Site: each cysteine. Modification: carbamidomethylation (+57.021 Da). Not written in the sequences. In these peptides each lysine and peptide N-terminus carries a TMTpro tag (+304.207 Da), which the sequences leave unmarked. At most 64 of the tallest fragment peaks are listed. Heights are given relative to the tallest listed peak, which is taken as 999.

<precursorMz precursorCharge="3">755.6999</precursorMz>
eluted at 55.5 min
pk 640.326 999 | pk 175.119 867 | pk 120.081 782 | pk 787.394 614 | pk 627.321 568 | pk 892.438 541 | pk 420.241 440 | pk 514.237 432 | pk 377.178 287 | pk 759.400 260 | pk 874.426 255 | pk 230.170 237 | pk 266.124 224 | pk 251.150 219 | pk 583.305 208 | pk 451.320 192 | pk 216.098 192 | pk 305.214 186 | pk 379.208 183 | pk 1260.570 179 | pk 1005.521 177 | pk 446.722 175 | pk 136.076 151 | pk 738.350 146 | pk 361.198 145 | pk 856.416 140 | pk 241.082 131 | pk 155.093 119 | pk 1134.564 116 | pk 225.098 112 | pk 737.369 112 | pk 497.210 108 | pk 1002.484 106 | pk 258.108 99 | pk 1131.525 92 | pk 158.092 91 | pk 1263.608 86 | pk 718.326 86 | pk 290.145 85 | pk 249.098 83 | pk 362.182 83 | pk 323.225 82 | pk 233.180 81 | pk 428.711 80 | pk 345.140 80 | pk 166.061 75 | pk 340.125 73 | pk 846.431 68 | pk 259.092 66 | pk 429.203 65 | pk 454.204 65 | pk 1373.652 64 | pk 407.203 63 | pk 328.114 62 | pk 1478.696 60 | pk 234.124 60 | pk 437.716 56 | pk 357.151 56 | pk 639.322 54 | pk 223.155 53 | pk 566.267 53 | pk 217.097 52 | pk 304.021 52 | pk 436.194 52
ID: DYGFSQEEIHQLHSDR (confidence 99%)
Precursor error: -0.2 ppm
Bonds covered: 14 of 15
Protein match: Alpha-methylacyl-CoA racemase (Amacr, P70473)
Residues: 356-371
Assignments: y1 at 175.119 | y2 at 290.145 | y3 at 377.178 | y4 at 514.237 | y5 at 627.321 | y7 at 892.438 | y7++ at 446.722 | y8 at 1005.521 | y9 at 1134.564 | y10 at 1263.608 | y12 at 1478.696 | b1 at 420.241 | b2 at 583.305 | b3 at 640.326 | b4 at 787.394 | b5 at 874.426 | b6 at 1002.484 | b7 at 1131.525 | b8 at 1260.570 | b9 at 1373.652 | y1-NH3 at 158.092 | y4-NH3 at 497.210 | y6-H2O at 737.369 | y6-NH3 at 738.350 | y7-H2O++ at 437.716 | b5-H2O at 856.416 | a4 at 759.400 | a5 at 846.431 | int SQ at 216.098 | int IH-CO at 223.155 | int HS at 225.098 | int EE-H2O at 241.082 | int IH at 251.150 | int QE at 258.108 | int EE at 259.092 | int HQ at 266.124 | int HSD at 340.125 | int SQE at 345.140 | int IHQ at 379.208 | imm(F) at 120.081 | imm(Y) at 136.076 | intact tag at 305.214

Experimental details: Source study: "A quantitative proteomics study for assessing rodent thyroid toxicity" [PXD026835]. Material from Rattus norvegicus was analysed. Conditions of this sample: strain: Wistar (RjHan:WI), male; material: liver; fraction: 2. The proteins had been digested by trypsin. These are HCD spectra acquired on Q Exactive HF.